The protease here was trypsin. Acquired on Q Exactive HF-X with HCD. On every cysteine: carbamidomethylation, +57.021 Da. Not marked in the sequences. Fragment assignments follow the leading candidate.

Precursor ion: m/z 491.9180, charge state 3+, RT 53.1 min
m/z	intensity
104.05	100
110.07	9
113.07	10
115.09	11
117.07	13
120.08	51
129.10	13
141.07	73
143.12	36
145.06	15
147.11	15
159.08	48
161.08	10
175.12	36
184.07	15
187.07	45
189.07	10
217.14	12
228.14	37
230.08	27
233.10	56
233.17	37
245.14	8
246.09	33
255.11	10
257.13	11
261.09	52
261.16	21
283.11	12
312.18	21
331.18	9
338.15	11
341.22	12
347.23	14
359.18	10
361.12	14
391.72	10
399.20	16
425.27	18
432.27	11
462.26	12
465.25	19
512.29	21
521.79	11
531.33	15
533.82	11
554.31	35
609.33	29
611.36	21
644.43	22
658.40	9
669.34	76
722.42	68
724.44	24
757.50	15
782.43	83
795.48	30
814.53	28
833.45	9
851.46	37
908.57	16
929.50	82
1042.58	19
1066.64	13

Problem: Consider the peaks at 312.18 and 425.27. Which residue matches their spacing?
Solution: The interval measures 113.09 and matches leucine or isoleucine (L/I), residue mass 113.08.

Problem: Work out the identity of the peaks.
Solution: y1 +R = 175.12 | y2 +H = 312.18 | y3 +I = 425.27 | y4 +E = 554.31 | y5 +D = 669.34 | y6 +L = 782.43 | y6 2+ = 391.72 | y7 +F = 929.50 | y7 2+ = 465.25 | y8 +L = 1042.58 | y8 2+ = 521.79 | b2 +AD = 187.07 | b4-H2O = 283.11 | a2 = 159.08 | GM-CO internal = 161.08 | GM internal = 189.07 | ML-CO internal = 217.14 | DGG internal = 230.08 | LF-CO internal = 233.17 | ML internal = 245.14 | GGM internal = 246.09 | LF internal = 261.16 | GGML internal = 359.18 | DGGM internal = 361.12 | immonium M = 104.05 | immonium H = 110.07 | immonium F = 120.08

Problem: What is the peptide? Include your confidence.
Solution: ADGGMLFLDEIHR [high]

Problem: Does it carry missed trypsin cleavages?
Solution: There are none.

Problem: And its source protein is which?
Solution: DNA translocase FtsK (RAK27_14605, A0AAW9JSU8, Carnobacterium maltaromaticum), residues 203 to 215.